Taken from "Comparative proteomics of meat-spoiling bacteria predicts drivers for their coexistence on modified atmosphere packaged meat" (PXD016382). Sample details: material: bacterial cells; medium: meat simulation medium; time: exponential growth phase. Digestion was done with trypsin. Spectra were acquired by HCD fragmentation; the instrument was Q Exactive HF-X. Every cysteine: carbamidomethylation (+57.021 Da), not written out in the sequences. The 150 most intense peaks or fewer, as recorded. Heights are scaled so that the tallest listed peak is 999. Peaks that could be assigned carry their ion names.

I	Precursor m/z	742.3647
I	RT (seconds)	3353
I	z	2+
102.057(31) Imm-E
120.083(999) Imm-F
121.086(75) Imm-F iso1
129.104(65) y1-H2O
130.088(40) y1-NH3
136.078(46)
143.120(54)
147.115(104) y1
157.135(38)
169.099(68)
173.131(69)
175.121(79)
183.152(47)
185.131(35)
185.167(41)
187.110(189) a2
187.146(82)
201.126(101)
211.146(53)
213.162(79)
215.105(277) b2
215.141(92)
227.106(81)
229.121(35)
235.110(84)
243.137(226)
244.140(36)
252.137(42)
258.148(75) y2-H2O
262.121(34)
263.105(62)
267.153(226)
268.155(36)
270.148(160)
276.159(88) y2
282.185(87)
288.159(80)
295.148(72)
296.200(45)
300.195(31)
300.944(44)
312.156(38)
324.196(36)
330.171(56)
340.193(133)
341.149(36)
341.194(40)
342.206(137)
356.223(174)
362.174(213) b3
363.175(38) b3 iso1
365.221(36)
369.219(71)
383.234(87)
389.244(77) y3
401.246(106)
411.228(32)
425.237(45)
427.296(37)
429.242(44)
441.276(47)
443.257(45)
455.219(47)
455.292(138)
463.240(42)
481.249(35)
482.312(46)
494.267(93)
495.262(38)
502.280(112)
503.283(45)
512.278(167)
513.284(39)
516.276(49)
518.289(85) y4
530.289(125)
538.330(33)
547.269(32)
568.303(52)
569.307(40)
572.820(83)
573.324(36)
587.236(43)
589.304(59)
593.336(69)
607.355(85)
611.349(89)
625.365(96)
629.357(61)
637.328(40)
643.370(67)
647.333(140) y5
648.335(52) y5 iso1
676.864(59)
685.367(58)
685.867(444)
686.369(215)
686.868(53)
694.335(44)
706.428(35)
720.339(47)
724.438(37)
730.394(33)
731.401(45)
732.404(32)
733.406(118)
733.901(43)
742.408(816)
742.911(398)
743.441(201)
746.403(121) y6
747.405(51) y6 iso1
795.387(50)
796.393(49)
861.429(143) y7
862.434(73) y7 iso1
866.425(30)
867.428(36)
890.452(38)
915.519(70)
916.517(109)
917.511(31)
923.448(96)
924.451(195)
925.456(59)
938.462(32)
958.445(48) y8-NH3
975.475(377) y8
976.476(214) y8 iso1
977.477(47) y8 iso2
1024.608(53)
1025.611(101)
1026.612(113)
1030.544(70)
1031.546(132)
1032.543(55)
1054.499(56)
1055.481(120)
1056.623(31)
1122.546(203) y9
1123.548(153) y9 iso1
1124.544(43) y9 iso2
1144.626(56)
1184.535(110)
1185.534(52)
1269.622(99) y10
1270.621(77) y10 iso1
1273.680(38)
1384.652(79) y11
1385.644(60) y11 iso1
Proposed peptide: VDFFNDVEEIEK, 0.99
Modified residues: none; Theoretical neutral mass: 1482.6878 Da; Protein: 3-dehydroquinate dehydratase (aroD, A0AAW9JTN6); Position in protein: 49-60; Observed mass: 1482.715 Da; Stretches of unproven order: none
Likely also present: VSIEMGATFGWER, charge 2, m/z 741.87; its peaks: y1 175.121, b3 300.195, b4 429.242, y4 547.269, y5 694.335, y6 795.387, y7 866.425, y8 923.448